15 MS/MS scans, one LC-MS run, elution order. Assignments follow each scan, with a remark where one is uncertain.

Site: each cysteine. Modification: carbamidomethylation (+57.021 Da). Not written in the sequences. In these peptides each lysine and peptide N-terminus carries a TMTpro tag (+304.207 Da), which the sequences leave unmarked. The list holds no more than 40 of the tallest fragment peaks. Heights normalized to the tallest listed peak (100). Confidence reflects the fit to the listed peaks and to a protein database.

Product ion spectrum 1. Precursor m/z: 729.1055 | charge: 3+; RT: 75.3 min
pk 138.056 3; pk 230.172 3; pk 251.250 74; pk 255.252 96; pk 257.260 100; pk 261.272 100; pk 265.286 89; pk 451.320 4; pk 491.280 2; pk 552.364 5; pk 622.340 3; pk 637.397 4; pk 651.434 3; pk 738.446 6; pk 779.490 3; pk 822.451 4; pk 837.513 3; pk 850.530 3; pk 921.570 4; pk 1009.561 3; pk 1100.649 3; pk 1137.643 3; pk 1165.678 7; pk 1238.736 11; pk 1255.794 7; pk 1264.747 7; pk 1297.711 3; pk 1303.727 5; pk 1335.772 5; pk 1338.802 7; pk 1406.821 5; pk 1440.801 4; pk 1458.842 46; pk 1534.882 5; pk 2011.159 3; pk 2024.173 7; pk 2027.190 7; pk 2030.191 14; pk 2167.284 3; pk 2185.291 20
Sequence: ADKNQVAAQVTK (0.90)
From protein: Methionine--tRNA ligase, cytoplasmic (Mars1, G3HW44)
Observed mass: 2184.295 Da
Fragment ions:
ion	m/z
b6	1264.75
b5	1165.68
b9	1534.88
b7	1335.77
y2	552.36
b8	1406.82
y1	451.32
y6	921.57
y5	850.53
y3	651.43
y4	779.49
b2	491.28

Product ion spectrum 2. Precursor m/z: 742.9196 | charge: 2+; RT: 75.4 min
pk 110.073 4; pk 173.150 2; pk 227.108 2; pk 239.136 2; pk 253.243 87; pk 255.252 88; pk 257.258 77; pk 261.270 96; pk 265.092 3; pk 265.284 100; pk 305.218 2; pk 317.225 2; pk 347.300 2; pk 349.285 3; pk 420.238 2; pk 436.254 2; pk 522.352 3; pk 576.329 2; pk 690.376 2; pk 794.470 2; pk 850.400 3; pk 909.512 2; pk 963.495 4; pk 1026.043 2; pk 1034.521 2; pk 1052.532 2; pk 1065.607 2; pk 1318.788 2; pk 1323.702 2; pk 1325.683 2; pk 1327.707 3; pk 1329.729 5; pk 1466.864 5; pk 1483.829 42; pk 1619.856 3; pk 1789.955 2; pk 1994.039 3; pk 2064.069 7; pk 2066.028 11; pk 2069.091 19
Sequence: DGVNCLAK (0.90)
From protein: DDB1- and CUL4-associated factor 13 (Dcaf13, A0A8C2MZ60)
Observed mass: 1483.825 Da
Fragment ions:
ion	m/z
b6	963.50
b5	850.40
y2	522.35
b7	1034.52
b4	690.38
b1	420.24
y7	1065.61
b3	576.33
y5	909.51

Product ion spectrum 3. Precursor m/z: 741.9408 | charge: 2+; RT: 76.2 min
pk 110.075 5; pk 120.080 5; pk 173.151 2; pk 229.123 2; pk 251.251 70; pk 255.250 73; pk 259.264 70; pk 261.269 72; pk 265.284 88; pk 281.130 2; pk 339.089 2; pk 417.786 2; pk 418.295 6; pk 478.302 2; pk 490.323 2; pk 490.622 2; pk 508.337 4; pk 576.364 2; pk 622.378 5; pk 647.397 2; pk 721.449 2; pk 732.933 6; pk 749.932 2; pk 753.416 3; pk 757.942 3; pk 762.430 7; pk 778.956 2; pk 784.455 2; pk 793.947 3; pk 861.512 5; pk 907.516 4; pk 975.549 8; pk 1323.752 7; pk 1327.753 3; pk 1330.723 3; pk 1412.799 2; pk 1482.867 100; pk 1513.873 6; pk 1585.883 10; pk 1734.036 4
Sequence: LASADVNGK (0.90)
Observed mass: 1481.867 Da
Fragment ions:
ion	m/z
parent	1482.87
b7	975.55
b5	762.43
b1	418.30
parent-18(2+)	732.93
y3	622.38
b6	861.51
y6	907.52
y2	508.34
b4	647.40
y4	721.45
b3	576.36

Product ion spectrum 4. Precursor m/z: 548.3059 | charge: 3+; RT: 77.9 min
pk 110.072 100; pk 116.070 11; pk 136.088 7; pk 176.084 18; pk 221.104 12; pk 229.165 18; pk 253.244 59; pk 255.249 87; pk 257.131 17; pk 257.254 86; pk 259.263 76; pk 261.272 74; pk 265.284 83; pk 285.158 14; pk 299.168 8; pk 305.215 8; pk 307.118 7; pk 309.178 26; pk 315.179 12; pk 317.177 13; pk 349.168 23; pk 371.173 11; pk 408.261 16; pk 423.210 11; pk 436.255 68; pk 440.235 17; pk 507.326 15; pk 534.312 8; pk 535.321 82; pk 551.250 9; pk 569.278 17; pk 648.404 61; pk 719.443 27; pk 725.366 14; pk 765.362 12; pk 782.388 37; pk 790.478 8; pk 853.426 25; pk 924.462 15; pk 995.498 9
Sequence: MVLAAAGGVEHQR (0.99)
Observed mass: 1641.896 Da
Fragment ions:
ion	m/z
Imm-H	110.07
b2	535.32
b1	436.26
b3	648.40
y7	782.39
b4	719.44
y8	853.43
y3	440.24
y4	569.28
a1	408.26
y9	924.46
a2	507.33
y6	725.37
y7-17	765.36
y3-17	423.21
y10	995.50
tag ion	305.22
b5	790.48

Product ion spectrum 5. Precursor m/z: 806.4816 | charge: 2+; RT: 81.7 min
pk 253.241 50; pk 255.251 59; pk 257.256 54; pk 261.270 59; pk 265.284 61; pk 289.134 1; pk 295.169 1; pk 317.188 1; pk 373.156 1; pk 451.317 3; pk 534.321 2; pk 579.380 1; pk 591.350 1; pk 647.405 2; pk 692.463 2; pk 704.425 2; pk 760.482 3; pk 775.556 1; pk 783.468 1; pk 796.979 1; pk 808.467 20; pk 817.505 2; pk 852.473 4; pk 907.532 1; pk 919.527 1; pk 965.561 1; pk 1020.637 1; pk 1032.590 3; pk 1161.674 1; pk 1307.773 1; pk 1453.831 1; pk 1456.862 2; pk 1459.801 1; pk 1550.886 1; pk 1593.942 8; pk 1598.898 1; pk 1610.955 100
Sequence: TQLLGSQEK (0.90)
Observed mass: 1610.949 Da
Fragment ions:
ion	m/z
y5	852.47
y1	451.32
b4	760.48
b7	1032.59
b3	647.41
b5	817.51
b2	534.32
y6	965.56

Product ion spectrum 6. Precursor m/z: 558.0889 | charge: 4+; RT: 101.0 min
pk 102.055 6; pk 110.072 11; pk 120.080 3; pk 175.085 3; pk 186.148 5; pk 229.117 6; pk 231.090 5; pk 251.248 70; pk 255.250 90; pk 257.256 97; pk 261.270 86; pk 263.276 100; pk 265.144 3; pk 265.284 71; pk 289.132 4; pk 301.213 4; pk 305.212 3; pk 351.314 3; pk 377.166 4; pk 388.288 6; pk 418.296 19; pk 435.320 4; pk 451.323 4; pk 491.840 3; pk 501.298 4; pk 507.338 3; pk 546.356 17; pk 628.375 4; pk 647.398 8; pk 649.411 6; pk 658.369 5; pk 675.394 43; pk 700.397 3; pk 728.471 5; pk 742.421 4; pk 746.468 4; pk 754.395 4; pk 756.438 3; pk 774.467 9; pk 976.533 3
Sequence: LQEVLSENEKK (0.90)
From protein: Structural maintenance of chromosomes protein (Smc2, A0A9J7JAN7)
Observed mass: 2228.326 Da
Fragment ions:
ion	m/z
b3	675.39
b1	418.30
b2	546.36
b4	774.47
a3	647.40
Imm-E	102.06
b3-17	658.37
a4	746.47
y1	451.32
y5(2+)	628.38
tag ion	305.21

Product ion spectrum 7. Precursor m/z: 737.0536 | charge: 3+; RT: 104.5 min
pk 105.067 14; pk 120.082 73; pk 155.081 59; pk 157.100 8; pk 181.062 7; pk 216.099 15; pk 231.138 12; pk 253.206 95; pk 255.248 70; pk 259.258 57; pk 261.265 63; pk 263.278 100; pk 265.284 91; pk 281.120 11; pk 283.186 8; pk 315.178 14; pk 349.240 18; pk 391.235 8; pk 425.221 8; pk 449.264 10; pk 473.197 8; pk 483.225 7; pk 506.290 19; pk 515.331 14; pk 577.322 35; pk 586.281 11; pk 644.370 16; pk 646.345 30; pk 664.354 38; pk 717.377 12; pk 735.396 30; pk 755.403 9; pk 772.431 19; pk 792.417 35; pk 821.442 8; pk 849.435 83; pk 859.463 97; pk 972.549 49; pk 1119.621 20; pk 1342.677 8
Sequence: GSGASAGGPGSFISQEQLVR (0.99)
Observed mass: 2208.139 Da
Fragment ions:
ion	m/z
y7	859.46
b8	849.44
Imm-F	120.08
internal GP	155.08
y8	972.55
b5	664.35
b4	577.32
b7	792.42
b5-18	646.35
b6	735.40
y9	1119.62
b3	506.29
y6	772.43
y5	644.37
internal SQ	216.10
y4	515.33
b6-18	717.38
b2	449.26
y6-17	755.40
a8	821.44
internal SQEQ	473.20

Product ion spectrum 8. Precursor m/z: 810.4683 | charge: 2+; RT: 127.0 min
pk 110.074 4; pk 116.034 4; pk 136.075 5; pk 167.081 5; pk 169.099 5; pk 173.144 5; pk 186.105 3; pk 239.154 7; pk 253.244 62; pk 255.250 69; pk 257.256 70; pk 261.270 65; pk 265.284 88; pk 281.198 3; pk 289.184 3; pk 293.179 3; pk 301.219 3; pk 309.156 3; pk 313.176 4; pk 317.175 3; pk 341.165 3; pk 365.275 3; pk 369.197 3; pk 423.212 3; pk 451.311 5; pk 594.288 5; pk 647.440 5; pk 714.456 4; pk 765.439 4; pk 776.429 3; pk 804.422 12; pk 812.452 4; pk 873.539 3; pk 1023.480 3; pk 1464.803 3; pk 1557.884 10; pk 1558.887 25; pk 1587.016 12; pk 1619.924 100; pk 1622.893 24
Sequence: LAEFGAEFK (0.90)
Observed mass: 1618.922 Da
Fragment ions:
ion	m/z
parent	1619.92
y1	451.31
b4	765.44
Likely interfering peptide: ECPIPNVQNSPIPAKLPEPVK [z=4] - b2 594.29, y3 647.44, b4 804.42, y5 873.54, y9 1587.02

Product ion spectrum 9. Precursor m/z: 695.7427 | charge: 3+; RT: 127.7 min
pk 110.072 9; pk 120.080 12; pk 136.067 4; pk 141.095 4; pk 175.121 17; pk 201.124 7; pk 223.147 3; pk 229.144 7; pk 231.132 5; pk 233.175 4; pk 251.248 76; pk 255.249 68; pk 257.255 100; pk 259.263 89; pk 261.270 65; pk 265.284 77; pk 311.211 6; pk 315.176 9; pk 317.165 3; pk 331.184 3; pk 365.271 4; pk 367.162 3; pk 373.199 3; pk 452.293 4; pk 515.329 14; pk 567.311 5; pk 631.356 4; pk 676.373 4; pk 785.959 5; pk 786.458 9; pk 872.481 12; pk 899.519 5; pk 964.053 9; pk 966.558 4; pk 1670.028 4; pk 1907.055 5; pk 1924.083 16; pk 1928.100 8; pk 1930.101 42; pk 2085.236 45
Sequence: FTKLDLEDVQLR (0.90)
From protein: Structural maintenance of chromosomes protein (Smc4, A0A8C2MZE3)
Observed mass: 2084.206 Da
Fragment ions:
ion	m/z
parent	2085.24
y1	175.12
y4	515.33
Imm-F	120.08
y7	872.48
b8(2+) isotope	786.46
b10(2+)	899.52
b8(2+)	785.96

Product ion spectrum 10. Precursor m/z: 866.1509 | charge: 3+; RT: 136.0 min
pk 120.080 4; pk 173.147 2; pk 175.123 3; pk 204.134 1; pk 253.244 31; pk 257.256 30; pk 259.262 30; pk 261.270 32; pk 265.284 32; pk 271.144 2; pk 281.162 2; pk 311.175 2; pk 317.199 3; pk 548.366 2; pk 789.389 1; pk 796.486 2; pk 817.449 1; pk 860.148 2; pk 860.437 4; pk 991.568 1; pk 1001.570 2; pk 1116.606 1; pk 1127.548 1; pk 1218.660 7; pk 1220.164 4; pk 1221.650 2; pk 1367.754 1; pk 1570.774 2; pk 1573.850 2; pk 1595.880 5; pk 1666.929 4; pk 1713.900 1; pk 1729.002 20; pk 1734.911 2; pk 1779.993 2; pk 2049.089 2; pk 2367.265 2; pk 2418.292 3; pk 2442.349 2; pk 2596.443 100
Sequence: GSVEEEKIDAILNSSQIR (0.90)
From protein: Spermatogenesis-defective protein 39 homolog (Vipas39, G3H639)
Observed mass: 2595.431 Da
Fragment ions:
ion	m/z
parent	2596.44
b9	1595.88
b10	1666.93
y9	1001.57
b11	1779.99
parent-18(3+)	860.15
y15	2049.09
b7	1367.75
y7	817.45
y10	1116.61

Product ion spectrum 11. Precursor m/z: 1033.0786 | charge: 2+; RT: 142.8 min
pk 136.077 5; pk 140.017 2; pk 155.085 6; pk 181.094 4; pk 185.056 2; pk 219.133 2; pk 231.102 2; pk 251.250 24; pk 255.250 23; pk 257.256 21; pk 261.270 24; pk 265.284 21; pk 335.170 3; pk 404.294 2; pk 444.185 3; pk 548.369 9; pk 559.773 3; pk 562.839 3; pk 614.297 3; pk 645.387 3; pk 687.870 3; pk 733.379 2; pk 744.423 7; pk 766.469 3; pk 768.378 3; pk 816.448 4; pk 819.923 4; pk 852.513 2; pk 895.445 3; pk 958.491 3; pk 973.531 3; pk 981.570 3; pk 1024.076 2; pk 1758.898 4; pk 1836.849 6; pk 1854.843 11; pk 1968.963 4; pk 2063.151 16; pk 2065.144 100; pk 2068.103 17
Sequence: IYYPDFIVSDPK (0.60)
Observed mass: 2064.143 Da
Fragment ions:
ion	m/z
parent	2065.14
y2	548.37
b3	744.42
Imm-Y	136.08
y3-18	645.39
parent-18(2+)	1024.08

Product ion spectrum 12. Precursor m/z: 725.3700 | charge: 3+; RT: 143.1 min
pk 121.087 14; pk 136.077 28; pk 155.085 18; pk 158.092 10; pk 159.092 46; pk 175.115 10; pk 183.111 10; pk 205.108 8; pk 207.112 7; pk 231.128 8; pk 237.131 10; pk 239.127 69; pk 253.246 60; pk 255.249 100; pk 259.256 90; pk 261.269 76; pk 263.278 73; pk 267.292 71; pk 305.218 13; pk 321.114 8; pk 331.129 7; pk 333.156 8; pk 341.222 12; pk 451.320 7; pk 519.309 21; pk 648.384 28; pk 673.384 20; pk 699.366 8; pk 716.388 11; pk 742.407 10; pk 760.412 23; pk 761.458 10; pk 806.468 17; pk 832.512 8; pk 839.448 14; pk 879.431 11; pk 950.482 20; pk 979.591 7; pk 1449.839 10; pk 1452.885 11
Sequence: DVPGSFTSEAYQWLNR (0.90)
Observed mass: 2173.088 Da
Fragment ions:
ion	m/z
Imm-W	159.09
Imm-Y	136.08
b5	760.41
b2	519.31
b4	673.38
y7	950.48
y6	879.43
y5	716.39
y1-17	158.09
b5-18	742.41
y5-17	699.37

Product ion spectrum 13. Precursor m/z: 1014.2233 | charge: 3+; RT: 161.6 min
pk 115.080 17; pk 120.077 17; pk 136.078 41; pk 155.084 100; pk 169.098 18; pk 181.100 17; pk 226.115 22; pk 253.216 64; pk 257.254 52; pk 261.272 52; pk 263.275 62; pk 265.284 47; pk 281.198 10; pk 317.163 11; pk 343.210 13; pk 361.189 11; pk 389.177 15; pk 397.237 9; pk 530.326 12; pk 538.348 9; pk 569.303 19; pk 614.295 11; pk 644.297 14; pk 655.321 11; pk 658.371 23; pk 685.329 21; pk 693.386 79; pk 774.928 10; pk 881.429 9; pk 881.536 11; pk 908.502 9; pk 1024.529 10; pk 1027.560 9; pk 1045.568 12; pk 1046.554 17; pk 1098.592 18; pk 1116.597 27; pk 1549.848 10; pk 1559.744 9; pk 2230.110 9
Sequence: QDFETVLLLEPGNTQAVTELSK (0.60)
Observed mass: 3039.648 Da
Fragment ions:
ion	m/z
y5	881.54
y12(2+)	774.93
b6	1024.53
y2	538.35

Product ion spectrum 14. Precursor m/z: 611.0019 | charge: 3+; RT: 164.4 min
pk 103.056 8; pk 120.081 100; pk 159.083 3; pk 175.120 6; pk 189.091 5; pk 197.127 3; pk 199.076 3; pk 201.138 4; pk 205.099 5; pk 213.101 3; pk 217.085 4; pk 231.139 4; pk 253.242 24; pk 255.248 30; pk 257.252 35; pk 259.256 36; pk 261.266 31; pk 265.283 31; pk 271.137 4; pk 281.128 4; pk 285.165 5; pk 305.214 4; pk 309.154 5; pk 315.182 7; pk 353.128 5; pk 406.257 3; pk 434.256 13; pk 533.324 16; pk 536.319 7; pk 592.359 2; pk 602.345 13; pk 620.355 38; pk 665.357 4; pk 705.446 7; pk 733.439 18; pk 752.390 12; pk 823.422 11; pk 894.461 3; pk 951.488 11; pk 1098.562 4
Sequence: EVSIFGAASELFTR (0.99)
Observed mass: 1829.984 Da
Fragment ions:
ion	m/z
Imm-F	120.08
b3	620.36
b4	733.44
b2	533.32
b1	434.26
b3-18	602.35
y6	752.39
y7	823.42
y9	951.49
y4	536.32
a4	705.45
y1	175.12
y5	665.36
y10	1098.56
tag ion	305.21
a1	406.26
y8	894.46
a3	592.36

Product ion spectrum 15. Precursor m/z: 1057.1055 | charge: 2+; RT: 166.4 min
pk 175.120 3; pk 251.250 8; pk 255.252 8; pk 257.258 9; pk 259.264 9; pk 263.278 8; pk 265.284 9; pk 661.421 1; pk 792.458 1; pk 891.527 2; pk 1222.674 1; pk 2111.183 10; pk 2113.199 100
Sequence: LSGVMVPAPIQDLEALR (0.90)
From protein: Ataxin-10 (Atxn10, A0A9J7F631)
Observed mass: 2112.196 Da
Fragment ions:
ion	m/z
parent	2113.20
y1	175.12
b6	891.53
y11	1222.67
b4	661.42
b5	792.46

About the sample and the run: Organism: Cricetulus griseus. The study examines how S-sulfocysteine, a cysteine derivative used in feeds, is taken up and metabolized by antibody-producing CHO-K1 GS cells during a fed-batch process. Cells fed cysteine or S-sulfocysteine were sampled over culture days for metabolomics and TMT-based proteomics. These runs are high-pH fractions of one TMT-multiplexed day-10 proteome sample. Sample conditions: run type: fraction series; strain: CHO-K1 GS; material: cells; extract: tryptic peptides, high pH reversed-phase fraction; fraction: fraction 3. Digestion enzyme: trypsin. Spectra from timsTOF Pro.